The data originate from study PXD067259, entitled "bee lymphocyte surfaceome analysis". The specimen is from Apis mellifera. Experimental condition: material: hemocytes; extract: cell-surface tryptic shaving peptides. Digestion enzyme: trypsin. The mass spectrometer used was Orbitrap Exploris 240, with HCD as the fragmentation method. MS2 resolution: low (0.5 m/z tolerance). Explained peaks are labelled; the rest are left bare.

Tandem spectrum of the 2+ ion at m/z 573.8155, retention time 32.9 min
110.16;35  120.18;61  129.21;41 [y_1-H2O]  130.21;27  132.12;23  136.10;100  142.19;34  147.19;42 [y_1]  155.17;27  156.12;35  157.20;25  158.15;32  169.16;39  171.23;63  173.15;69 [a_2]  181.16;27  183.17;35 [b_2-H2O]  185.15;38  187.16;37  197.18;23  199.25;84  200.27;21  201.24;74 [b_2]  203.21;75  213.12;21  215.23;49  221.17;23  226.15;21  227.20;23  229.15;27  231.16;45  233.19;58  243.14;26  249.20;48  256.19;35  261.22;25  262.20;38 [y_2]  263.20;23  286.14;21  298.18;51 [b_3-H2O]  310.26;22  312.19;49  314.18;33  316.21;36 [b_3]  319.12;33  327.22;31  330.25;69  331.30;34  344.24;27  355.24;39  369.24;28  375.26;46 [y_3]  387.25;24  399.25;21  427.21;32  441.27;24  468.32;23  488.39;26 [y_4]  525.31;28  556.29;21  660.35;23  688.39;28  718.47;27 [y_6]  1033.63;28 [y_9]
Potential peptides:
  LSDLTEIIDK | 0.99
Share of listed intensity explained: 22% | Bond coverage: 8 of 9 | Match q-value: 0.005 | From protein: Procollagen-lysine,2-oxoglutarate 5-dioxygenase 3 isoform X3 (LOC100578909, A0A7M7IH56) | Residues: 116-125 | Protein's organism: Apis mellifera | Measured neutral mass: 1145.616 Da